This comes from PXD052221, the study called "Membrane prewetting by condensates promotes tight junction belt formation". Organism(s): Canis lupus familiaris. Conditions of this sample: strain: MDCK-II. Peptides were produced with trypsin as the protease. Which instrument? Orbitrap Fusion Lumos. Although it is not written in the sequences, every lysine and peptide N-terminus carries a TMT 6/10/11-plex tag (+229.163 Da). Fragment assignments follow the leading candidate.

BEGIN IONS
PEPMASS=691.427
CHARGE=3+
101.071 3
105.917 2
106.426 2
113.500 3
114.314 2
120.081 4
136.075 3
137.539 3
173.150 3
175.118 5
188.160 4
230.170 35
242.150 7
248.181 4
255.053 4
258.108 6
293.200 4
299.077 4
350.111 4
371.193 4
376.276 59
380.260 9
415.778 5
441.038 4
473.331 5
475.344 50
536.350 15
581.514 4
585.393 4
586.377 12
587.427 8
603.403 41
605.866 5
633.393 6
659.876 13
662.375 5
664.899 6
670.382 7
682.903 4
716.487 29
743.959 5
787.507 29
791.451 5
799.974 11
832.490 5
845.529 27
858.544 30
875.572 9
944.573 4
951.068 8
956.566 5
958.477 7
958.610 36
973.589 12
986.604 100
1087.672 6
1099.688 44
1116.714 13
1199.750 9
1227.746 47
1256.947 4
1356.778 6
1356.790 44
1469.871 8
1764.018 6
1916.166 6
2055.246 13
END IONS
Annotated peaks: {"376.276": "y1+", "475.344": "y2+", "603.403": "y3+", "716.487": "y4+", "845.529": "y5+", "973.589": "y6+", "587.427": "b1+", "787.507": "b3+", "858.544": "b4+", "986.604": "b5+", "1099.688": "b6+", "1227.746": "b7+", "1356.790": "b8+", "1469.871": "b9+", "585.393": "y3-H2O+", "586.377": "y3-NH3+", "956.566": "y6-NH3+", "605.866": "b7-NH3++", "670.382": "b8-NH3++", "958.610": "a5+", "1199.750": "a7+", "242.150": "int QL", "258.108": "int QE", "371.193": "int LQE", "101.071": "Q immonium", "230.170": "whole tag"}
Sequence: KAEAQLQELQVK
Conf.: almost certain
Chemical formula: C84[13C]12H165N20[15N]3O26
Share of listed intensity explained: 74%
Bonds covered: 10 of 11
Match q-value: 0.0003
Protein's organism: Canis lupus
Order taken from the database: A2-E3